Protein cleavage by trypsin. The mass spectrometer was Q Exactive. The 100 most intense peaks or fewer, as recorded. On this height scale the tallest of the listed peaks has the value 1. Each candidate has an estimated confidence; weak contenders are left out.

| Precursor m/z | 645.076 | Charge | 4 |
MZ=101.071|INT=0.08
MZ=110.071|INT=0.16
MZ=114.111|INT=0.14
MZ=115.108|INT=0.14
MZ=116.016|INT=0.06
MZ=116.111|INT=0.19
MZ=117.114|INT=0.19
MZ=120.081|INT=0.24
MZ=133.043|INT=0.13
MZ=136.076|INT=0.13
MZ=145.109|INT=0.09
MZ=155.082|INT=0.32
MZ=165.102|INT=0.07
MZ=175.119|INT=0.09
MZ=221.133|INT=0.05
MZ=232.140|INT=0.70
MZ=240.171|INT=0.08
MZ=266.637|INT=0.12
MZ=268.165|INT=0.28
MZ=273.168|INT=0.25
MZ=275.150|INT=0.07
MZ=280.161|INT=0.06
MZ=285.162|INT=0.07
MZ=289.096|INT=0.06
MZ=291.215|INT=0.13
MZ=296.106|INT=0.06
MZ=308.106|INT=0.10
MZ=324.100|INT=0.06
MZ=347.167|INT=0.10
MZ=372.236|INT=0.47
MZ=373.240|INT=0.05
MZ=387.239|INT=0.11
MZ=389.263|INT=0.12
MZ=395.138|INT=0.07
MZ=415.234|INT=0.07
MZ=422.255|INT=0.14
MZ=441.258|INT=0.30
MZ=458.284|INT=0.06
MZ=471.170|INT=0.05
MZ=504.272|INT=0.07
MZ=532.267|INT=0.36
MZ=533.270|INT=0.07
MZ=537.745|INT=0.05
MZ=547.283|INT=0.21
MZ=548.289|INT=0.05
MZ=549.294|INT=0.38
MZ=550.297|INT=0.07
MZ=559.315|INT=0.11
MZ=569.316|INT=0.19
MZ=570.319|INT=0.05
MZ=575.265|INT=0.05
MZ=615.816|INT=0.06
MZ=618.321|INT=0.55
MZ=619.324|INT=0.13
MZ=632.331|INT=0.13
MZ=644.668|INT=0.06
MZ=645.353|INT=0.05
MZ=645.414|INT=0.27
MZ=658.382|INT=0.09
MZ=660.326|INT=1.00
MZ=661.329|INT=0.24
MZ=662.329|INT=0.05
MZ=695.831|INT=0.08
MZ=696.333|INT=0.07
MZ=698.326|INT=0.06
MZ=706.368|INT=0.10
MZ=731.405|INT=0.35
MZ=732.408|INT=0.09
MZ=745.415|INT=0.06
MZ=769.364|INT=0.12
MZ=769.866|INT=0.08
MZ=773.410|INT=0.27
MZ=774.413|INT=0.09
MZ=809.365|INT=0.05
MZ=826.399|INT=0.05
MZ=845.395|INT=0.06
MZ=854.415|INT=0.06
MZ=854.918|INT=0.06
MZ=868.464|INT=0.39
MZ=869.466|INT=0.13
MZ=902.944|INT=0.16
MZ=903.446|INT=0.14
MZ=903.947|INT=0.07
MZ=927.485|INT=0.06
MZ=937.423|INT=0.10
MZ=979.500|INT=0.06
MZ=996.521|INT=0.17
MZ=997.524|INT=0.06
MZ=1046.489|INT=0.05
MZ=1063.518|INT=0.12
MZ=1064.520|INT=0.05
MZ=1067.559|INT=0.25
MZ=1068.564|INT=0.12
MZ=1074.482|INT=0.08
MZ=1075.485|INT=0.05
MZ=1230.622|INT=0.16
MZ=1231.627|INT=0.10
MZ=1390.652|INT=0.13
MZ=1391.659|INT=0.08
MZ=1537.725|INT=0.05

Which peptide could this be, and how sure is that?
[iTRAQ4plex]-QVC[Carbamidomethyl]QLPGLFC[Carbamidomethyl]YAQHIASIDGR
How sure: 99%
Other contenders: none close

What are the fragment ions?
[(101.071, "imm. Q"), (110.071, "imm. H"), (114.111, "reporter ion"), (115.108, "reporter ion"), (116.111, "reporter ion"), (117.114, "reporter ion"), (120.081, "imm. F"), (133.043, "imm. C(cam)"), (136.076, "imm. Y"), (145.109, "intact tag"), (155.082, "internal-PG"), (175.119, "y1"), (232.140, "y2"), (268.165, "internal-LPG"), (273.168, "b1"), (289.096, "internal-C[Carbamidomethyl]Q"), (296.106, "internal-C[Carbamidomethyl]Y-CO"), (308.106, "internal-FC[Carbamidomethyl]"), (324.100, "internal-C[Carbamidomethyl]Y"), (347.167, "y3"), (372.236, "b2"), (373.240, "b2 13C"), (395.138, "internal-C[Carbamidomethyl]YA"), (415.234, "internal-PGLF"), (471.170, "internal-FC[Carbamidomethyl]Y"), (504.272, "a3"), (532.267, "b3"), (533.270, "b3 13C"), (547.283, "y5"), (548.289, "y5 13C"), (575.265, "internal-PGLFC[Carbamidomethyl]"), (615.816, "y11++"), (618.321, "y6"), (619.324, "y6 13C"), (632.331, "a4"), (660.326, "b4"), (661.329, "b4 13C"), (662.329, "b4 13C2"), (695.831, "y12++"), (696.333, "y12++ 13C"), (731.405, "y7"), (732.408, "y7 13C"), (745.415, "a5"), (769.364, "y13++"), (769.866, "y13++ 13C"), (773.410, "b5"), (774.413, "b5 13C"), (854.415, "y15++"), (854.918, "y15++ 13C"), (868.464, "y8"), (869.466, "y8 13C"), (902.944, "y16++"), (903.446, "y16++ 13C"), (903.947, "y16++ 13C2"), (927.485, "b7"), (979.500, "y9-NH3"), (996.521, "y9"), (997.524, "y9 13C"), (1067.559, "y10"), (1068.564, "y10 13C"), (1230.622, "y11"), (1231.627, "y11 13C"), (1390.652, "y12"), (1391.659, "y12 13C"), (1537.725, "y13")]

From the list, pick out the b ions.
b1, b2, b3, b4, b5 and b7.

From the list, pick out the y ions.
y1, y2, y3, y5, y6, y7, y8, y9, y10, y11, y12, y13, y15 and y16.

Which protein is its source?
Mitochondrial carrier homolog 2 (Mtch2, Q791V5), residues 47 to 67.

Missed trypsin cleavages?
It has none.